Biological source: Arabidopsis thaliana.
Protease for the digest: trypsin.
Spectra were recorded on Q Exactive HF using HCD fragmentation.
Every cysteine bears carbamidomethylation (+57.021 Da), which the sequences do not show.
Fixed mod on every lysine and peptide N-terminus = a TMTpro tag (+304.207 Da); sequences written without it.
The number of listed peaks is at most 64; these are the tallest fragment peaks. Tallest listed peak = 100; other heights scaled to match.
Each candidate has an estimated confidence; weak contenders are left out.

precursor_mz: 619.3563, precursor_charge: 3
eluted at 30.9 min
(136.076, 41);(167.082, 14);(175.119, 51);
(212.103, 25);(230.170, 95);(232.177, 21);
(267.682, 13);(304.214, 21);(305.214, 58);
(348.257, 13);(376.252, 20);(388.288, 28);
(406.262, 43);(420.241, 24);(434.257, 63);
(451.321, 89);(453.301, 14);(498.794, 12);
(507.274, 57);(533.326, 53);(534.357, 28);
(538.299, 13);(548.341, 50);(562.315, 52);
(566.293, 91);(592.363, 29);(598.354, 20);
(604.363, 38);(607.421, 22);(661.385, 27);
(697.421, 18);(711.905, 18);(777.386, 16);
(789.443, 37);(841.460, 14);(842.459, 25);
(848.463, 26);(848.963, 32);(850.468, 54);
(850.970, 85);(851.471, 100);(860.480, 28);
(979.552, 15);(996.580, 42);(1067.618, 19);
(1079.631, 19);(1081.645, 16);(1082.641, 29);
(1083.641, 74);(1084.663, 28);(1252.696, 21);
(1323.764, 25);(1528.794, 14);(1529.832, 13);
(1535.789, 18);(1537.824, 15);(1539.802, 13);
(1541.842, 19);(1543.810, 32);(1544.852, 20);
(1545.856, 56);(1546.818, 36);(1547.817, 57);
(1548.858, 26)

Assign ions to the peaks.
  136.08 Imm-Y
  175.12 y1
  304.21 y2^2+
  305.21 tag ion
  406.26 a1
  434.26 b1
  498.79 y5^2+
  533.33 b2
  604.36 b3
  607.42 y2
  661.39 b4
  711.91 y10^2+
  789.44 b5
  860.48 b6
  979.55 y5-NH3
  996.58 y5
  1067.62 y6
  1252.70 y8

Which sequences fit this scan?
EVAGQAPYEKR (confident)